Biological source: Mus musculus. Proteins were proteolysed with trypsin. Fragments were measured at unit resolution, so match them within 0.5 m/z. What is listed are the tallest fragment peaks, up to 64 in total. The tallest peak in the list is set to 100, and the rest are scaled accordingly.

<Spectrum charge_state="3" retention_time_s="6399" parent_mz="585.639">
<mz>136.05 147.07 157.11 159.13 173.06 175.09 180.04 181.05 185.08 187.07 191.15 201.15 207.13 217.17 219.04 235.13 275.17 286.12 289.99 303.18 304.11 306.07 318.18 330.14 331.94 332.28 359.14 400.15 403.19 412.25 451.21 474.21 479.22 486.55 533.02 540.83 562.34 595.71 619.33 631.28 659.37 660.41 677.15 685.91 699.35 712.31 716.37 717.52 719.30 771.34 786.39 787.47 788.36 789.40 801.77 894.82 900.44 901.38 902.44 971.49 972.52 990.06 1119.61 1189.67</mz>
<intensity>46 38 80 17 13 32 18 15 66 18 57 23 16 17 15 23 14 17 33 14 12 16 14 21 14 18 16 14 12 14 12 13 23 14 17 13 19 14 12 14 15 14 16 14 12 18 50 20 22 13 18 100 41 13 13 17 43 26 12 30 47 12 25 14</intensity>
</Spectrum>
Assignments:
- 136.05: imm. Y
- 157.11: a2 or y1-H2O
- 175.09: y1
- 185.08: b2
- 286.12: y2-NH3
- 303.18: y2
- 330.14: y5 2+
- 332.28: b3
- 403.19: b4
- 451.21: y8 2+
- 486.55: y9 2+
- 619.33: b6-H2O
- 659.37: y5
- 677.15: y12 2+
- 699.35: y6-NH3
- 712.31: y13 2+
- 716.37: y6
- 717.52: y6 M+1
- 786.39: y14 2+
- 787.47: y7
- 788.36: y7 M+1
- 900.44: y8
- 901.38: y8 M+1
- 971.49: y9
- 1189.67: y11
Interpretation: ALM[Oxidation]AYAFALAGNQNKR
Reliability: 99%
Elemental formula: C77H123N23O22S
Monoisotopic mass: 1753.8934 Da
Share of listed intensity explained: 50%
Backbone bonds with an ion: 11 of 15
Protein: Murinoglobulin-1 (Mug1, P28665)
Location: 1150-1165
Organism: Mus musculus
Precursor neutral mass: 1753.895 Da
Order taken from the database: A1-L2, A6-F7, N12-N14